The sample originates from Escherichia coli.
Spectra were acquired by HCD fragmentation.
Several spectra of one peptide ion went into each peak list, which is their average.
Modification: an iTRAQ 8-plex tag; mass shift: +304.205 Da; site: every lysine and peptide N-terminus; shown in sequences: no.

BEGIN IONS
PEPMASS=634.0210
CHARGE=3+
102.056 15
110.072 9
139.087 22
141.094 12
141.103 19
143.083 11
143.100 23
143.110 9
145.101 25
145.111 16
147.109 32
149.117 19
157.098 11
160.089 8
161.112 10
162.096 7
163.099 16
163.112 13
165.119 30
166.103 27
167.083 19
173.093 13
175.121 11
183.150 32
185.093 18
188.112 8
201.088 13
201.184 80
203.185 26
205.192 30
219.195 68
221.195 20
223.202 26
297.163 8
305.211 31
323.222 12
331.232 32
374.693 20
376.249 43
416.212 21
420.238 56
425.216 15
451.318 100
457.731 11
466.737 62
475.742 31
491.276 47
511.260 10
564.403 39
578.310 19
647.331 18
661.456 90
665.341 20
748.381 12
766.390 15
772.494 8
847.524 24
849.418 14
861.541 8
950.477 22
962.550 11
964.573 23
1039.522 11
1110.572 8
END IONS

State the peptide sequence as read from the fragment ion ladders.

The precursor is at m/z 634.0210, its charge is 3+, and its neutral mass is 1899.041 Da.

The y series goes from the C-terminus, and its starting value is water plus a proton (19.018):
y1 451.318: +432.300 = K(+304.21)
y2 564.403: +113.085 = L/I
y3 661.456: +97.053 = P
y5 861.541: +200.085 = tentatively A + E, order unknown
From the final y ion to the full peptide (MH+): 1038.51 = a stretch that the mass alone does not identify

Stepping through the b ions from the N-terminus, beginning from a proton (1.007):
b1 376.249: +375.242 = A with the terminal +304.21
b2 491.276: +115.027 = perhaps D
b3 578.310: +87.034 = S
b4 665.341: +87.031 = S
b5 766.390: +101.049 = T
b 1039.522: +273.132 = a stretch that the mass alone does not identify

Sequence with mass gaps: A[115.027]SST[273.132][200.085]PLK. L stands for leucine or isoleucine, which have the same mass.

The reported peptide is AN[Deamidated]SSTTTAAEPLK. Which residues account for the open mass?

- N[Deamidated]: calculated 115.027, observed 115.027
- TTA: calculated 273.132, observed 273.132
- AE: calculated 200.080, observed 200.085
Whole peptide: calculated 1899.041 Da, measured 1899.041.

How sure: very strong, 99%
Explained peaks:
imm(E): 102.06
intact tag: 305.21
y3++: 331.23
b1+: 376.25
y1+: 451.32
b2+: 491.28
y2+: 564.40
b3+: 578.31
b4-H2O+: 647.33
y3+: 661.46
b4+: 665.34
b5-H2O+: 748.38
b5+: 766.39
y4-H2O+: 772.49
y5+: 861.54
b7-H2O+: 950.48
b8+: 1039.52